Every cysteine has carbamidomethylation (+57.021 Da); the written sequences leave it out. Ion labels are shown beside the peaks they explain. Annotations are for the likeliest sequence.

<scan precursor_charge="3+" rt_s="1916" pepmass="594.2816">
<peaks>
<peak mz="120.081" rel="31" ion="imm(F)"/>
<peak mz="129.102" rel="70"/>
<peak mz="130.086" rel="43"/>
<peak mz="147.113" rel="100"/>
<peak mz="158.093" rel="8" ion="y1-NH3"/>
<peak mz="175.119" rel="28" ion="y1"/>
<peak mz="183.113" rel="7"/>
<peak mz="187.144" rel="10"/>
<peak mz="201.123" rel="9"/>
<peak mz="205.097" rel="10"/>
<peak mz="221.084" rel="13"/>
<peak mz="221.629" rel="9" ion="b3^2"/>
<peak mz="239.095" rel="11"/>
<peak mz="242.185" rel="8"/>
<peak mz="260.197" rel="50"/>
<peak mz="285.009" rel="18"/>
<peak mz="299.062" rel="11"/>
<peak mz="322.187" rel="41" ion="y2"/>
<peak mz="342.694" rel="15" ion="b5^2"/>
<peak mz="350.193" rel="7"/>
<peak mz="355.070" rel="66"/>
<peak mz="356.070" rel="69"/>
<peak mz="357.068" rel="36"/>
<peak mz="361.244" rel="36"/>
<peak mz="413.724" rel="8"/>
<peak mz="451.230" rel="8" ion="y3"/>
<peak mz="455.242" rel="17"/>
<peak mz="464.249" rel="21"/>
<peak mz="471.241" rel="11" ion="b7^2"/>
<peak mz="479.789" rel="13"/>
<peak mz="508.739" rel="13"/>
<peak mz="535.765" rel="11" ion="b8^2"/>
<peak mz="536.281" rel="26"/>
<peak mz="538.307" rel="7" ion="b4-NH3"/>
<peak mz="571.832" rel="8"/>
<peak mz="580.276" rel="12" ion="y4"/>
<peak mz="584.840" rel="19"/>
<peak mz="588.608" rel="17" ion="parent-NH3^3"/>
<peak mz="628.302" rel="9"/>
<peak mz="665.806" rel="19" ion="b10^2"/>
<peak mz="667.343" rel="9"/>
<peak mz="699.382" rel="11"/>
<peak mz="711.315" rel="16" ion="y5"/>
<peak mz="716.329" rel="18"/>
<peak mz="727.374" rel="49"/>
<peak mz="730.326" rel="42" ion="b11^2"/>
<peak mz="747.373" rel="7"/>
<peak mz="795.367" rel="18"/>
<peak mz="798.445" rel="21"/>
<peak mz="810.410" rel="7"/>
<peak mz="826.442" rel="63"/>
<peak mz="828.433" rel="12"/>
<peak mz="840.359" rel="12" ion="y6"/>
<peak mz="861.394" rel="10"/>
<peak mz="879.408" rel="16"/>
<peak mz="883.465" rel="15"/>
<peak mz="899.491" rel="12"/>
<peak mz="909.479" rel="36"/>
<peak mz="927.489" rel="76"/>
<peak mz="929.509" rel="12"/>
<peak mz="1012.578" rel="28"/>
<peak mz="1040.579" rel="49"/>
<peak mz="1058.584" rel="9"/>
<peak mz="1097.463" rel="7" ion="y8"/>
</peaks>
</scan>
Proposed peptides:
- RRELEQEEMEEFR: 0.99
Modified residues: none; Calculated mass: 1779.8210 Da; Share of listed intensity explained: 20%; From protein: Apolipoprotein M (A0A8P4K815); Protein positions: 133-145; Taxon: Dicentrarchus labrax; Precursor neutral mass: 1779.823 Da

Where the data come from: The biological source of the sample is Dicentrarchus labrax. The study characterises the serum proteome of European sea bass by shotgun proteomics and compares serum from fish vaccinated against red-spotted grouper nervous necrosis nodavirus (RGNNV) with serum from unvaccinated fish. Recorded for this sample: material: blood serum. The digestion used trypsin. For these measurements the instrument was Orbitrap Exploris 480.